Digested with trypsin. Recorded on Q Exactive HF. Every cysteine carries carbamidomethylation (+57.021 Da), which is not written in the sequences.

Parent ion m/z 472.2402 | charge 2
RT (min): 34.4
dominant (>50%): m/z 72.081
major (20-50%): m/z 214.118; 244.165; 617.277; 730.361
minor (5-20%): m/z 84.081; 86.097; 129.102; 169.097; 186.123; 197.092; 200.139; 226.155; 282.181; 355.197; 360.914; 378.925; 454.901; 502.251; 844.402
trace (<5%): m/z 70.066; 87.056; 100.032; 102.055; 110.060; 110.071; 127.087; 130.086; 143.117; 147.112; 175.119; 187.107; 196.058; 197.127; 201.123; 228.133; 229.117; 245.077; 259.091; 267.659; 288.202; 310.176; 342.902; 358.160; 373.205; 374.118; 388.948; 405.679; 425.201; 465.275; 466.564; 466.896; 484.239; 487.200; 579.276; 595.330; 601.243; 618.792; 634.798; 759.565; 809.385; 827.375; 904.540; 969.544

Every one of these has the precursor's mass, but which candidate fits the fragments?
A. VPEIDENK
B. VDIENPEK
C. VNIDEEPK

Chosen: C (VNIDEEPK). Matched b and y ions: 3 for A, 3 for B and 8 for C.

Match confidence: very strong
What each peak is: immonium V 72.081, y2 244.165, b2 214.118, y5 617.277, y6 730.361, immonium L/I 86.097, b2-NH3 197.092, y4 502.251, immonium K-NH3 84.081, y1-H2O 129.102, y7 844.402, y3-H2O 355.197, y2-H2O 226.155, a2 186.123, internal NI-CO 200.139, y7-NH3 827.375, y1 147.112, y4-H2O 484.239, internal DEE 374.118, y3 373.205, internal NI 228.133, immonium P 70.066, internal DE 245.077, internal ID 229.117, internal EE 259.091, internal ID-CO 201.123, b3-NH3 310.176, internal IDE 358.160, b4-NH3 425.201, immonium N 87.056, immonium E 102.055, internal IDEE 487.200, y1-NH3 130.086